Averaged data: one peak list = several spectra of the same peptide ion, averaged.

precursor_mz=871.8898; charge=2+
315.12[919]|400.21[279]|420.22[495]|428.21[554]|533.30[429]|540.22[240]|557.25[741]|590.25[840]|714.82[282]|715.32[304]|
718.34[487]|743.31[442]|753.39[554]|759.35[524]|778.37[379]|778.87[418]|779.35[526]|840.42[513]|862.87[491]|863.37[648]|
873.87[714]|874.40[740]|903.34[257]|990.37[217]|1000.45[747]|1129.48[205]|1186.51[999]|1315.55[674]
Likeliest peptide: GQEIEGEC[Carbamidomethyl]SGYLC[Carbamidomethyl]IK (high, 99%)
Formula: C72H115N19O27S2; Order taken from the database: G1-Q2, G10-Y11, C13-K15
Ion assignments:
- 315.12: b3
- 400.21: a4
- 420.22: y3
- 428.21: b4
- 533.30: y4
- 540.22: b5-17
- 557.25: b5
- 714.82: y12^2
- 715.32: a7
- 743.31: b7
- 753.39: y6
- 779.35: y13^2
- 840.42: y7
- 862.87: parent-18^2
- 863.37: parent-17^2
- 903.34: b8
- 990.37: b9
- 1000.45: y8
- 1129.48: y9
- 1186.51: y10
- 1315.55: y11

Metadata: The sample under study is from Zea mays. Fragmentation: CID.